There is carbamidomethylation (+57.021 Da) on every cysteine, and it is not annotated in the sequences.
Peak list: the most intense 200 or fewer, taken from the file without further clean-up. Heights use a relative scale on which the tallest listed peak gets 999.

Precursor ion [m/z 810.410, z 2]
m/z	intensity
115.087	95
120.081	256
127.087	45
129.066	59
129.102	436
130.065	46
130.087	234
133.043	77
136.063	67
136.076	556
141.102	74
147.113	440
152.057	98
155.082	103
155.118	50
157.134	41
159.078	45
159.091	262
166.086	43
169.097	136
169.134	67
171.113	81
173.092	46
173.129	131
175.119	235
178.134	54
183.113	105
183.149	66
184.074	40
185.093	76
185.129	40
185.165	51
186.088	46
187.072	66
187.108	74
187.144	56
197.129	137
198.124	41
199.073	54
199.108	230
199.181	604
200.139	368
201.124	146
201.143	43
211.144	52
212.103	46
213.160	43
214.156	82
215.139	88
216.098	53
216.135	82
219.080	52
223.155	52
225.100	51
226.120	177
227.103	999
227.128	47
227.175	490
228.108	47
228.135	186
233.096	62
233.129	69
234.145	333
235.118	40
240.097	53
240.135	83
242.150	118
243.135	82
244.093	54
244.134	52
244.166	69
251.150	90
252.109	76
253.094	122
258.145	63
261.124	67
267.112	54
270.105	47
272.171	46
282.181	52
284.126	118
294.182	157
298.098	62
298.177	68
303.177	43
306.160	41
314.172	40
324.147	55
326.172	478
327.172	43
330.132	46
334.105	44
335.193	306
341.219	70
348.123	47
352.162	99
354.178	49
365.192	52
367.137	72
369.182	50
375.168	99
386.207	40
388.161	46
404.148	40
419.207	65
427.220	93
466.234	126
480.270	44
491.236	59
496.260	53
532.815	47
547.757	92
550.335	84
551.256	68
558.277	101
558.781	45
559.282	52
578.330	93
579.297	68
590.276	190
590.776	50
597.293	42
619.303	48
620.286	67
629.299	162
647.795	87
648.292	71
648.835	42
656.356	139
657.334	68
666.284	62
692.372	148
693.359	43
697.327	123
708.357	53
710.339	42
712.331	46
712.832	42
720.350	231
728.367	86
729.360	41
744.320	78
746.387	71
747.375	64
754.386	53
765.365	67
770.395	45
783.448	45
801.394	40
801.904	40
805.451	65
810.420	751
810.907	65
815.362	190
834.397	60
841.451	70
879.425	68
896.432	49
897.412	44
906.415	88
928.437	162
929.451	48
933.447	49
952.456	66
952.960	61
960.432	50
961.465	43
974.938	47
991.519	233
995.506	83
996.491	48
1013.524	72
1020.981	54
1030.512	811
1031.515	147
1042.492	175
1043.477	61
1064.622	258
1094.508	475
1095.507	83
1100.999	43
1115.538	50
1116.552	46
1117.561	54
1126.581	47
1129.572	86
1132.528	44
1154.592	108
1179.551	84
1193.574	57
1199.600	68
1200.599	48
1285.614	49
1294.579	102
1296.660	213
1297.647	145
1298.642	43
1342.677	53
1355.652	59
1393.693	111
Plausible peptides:
1. LIVDHNIADYMTSK - 99%
Molecular formula: C71H114N18O23S | Theoretical neutral mass: 1618.8025 Da | Intensity explained: 28% | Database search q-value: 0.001 | Source protein: Pre-mRNA-splicing factor 8 homolog (prp-8, P34369)
Assignments: 129.102: y1-H2O+; 130.087: y1-NH3+; 136.076: imm(Y); 147.113: y1+; 199.181: a2+; 216.135: y2-H2O+; 227.175: b2+; 234.145: y2+; 335.193: y3+; 352.162: int. VDH; 365.192: int. HNI; 367.137: int. DHN; 466.234: y4+; 496.260: b9++; 550.335: a5+; 578.330: b5+; 590.276: y10++; 590.776: y10++ isotope; 629.299: y5+; 647.795: y11++; 648.292: y11++ isotope; 692.372: b6+; 697.327: y12++; 744.320: y6+; 801.394: prec-H2O++; 805.451: b7+; 815.362: y7+; 928.437: y8+; 991.519: b9+; 1042.492: y9+; 1154.592: b10+; 1179.551: y10+; 1285.614: b11+; 1294.579: y11+

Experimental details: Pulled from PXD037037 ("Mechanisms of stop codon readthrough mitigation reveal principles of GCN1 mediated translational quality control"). Species listed for the study: Caenorhabditis elegans and Homo sapiens. The protein sample was treated with trypsin for digestion. Tandem mass spectra were obtained on Q Exactive HF by means of HCD fragmentation.